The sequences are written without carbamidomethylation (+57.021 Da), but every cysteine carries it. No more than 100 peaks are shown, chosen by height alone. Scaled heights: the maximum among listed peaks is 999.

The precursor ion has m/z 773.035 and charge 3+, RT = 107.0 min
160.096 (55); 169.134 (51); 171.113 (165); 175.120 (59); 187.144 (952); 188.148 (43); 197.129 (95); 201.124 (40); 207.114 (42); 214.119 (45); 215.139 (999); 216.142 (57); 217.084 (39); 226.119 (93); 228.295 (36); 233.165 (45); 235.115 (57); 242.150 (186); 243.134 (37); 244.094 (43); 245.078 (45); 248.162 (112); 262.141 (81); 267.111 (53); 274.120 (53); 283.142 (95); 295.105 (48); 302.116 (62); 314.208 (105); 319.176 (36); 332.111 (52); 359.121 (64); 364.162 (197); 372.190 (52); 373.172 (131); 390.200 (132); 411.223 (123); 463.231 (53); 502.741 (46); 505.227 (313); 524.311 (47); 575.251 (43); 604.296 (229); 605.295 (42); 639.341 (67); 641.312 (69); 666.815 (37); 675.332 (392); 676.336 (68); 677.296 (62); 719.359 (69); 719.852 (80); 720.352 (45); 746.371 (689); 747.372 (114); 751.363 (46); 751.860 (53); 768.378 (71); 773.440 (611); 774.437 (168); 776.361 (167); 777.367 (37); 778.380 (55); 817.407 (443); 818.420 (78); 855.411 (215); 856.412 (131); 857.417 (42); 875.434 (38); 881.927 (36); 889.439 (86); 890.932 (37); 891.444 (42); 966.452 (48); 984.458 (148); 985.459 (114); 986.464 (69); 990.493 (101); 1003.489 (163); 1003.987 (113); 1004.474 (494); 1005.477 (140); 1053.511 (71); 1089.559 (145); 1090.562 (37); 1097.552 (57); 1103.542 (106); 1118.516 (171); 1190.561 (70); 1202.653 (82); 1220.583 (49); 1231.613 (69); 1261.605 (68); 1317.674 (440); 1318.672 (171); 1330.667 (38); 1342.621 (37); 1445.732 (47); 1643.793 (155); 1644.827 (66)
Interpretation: GLAFAGPQSFDELESEDLYTK [0.90]
Modified residues: none
Elemental formula: C104H153N23O37
Share of listed intensity explained: 13%
Bond coverage: 10 of 20
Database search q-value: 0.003
Protein match: 26S proteasome regulatory subunit 6B (732870, Q1HQC6)
Taxon: Bombyx mori
Stretches of unproven order: G1-L2, F4-E12, T20-K21
Explained peaks: y7 at 855.411 | b3 at 242.150 | b2 at 171.113 | y8 at 984.458 | y7+i at 856.412 | y3 at 411.223 | y8+i at 985.459 | y2 at 248.162 | y6 at 768.378 | y8+2i at 986.464 | y5 at 639.341 | y9 at 1097.552 | b12 at 1220.583 | y8-H2O at 966.452 | y4 at 524.311 | y6-NH3 at 751.363 | y7+2i at 857.417

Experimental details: The sample analysed here came from Bombyx mori. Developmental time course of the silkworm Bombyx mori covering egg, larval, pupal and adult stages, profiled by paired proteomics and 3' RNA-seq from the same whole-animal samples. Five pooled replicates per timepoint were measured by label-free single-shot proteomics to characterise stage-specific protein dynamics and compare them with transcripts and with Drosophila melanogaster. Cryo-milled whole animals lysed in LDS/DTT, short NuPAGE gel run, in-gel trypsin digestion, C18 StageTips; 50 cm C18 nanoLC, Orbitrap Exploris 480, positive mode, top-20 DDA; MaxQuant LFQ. Sample details: material: whole animal; time: egg, freshly laid (white); stage: egg. Protein cleavage by trypsin. Instrument = Orbitrap Exploris 480; fragmentation = HCD.